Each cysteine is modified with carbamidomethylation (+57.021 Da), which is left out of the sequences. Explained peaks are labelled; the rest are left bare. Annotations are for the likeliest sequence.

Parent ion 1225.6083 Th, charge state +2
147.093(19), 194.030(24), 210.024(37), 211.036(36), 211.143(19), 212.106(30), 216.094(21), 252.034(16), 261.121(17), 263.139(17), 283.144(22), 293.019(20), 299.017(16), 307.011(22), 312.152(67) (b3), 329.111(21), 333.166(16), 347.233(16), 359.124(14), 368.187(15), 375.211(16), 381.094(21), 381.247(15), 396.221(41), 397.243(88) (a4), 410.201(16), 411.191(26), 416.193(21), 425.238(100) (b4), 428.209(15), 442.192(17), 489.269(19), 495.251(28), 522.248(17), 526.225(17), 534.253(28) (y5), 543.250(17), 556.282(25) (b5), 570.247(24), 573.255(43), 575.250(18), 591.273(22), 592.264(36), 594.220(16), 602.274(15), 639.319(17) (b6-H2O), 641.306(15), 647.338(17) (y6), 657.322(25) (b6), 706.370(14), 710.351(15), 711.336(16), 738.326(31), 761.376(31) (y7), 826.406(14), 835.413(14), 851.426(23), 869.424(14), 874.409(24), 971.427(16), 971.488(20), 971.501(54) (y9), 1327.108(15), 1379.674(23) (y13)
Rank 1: [Delta:H(2)C(2)]-IGDIMTTDVVTGSYPINLSDANK (40%) or other (60%)

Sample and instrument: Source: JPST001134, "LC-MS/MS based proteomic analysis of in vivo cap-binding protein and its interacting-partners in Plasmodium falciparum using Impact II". Species: Plasmodium falciparum 3D7. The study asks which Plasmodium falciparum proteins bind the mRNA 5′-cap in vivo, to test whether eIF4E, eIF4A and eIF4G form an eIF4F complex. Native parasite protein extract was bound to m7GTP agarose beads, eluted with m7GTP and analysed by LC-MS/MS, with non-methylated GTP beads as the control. Native P. falciparum 3D7 protein extract applied to m7GTP agarose (control: GTP agarose) beads, eluted with m7GTP; eluted proteins digested and analysed by LC-MS/MS on a Bruker impact II QTOF. Proteins were proteolysed with trypsin. What were the spectra measured on? impact II.